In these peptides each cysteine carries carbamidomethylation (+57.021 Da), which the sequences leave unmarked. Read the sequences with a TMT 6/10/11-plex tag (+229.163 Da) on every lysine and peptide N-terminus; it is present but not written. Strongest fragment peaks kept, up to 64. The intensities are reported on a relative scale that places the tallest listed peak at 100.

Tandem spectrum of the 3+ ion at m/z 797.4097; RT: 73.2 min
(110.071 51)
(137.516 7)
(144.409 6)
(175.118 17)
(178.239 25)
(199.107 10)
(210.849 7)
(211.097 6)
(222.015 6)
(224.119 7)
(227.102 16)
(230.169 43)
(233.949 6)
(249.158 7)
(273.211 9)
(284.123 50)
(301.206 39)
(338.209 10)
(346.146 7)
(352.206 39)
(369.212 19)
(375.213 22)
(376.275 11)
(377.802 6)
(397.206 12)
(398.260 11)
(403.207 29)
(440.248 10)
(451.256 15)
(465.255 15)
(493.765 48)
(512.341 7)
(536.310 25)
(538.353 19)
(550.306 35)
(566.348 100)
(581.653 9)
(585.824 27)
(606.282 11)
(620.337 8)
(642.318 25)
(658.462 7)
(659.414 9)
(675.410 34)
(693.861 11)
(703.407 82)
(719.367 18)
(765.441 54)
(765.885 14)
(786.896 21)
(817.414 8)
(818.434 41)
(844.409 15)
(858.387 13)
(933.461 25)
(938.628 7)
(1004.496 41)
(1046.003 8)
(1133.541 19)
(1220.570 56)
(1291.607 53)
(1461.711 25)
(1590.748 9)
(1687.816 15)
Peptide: APPAHPEGLASEADVLSSQER
P(correct): 0.99
Mods: only the fixed ones
Formula: C99[13C]4H165N28[15N]O36
Monoisotopic mass: 2389.2077 Da
Mass error: -0.2 ppm
Share of listed intensity explained: 74%
Protein: A kinase-anchoring proteins AKAP-5 and AKAP-12 calmodulin (CaM)-binding domain-containing protein (AKAP12, A0ABI7Y1Y1)
Location: 383-403
Protein's organism: Felis catus
Neutral mass: 2389.207 Da
Residues the ladder does not order: P3-A4, S17-E20
Marked peaks:
110.071: imm(H)
175.118: y1
199.107: internal PE-CO
227.102: internal PE
230.169: whole tag
273.211: a1
284.123: internal PEG
301.206: b1
352.206: b5^2
397.206: internal PEGL
398.260: b2
403.207: internal PPAH
465.255: b7^2
493.765: b8^2
538.353: a4
550.306: b9^2
566.348: b4
585.824: b10^2
606.282: y5
620.337: b11-H2O^2
675.410: a5
693.861: b12^2
703.407: b5
719.367: y6
786.896: b14^2
818.434: y7
844.409: y16^2
933.461: y8
1004.496: y9
1133.541: y10
1220.570: y11
1291.607: y12
1461.711: y14
1590.748: y15
1687.816: y16

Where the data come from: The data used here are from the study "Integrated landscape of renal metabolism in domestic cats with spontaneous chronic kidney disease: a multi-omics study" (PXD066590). Material from Felis catus was analysed. Sample conditions: material: kidney cortex. Proteolytic enzyme: trypsin. Note that the instrument was Orbitrap Fusion Lumos.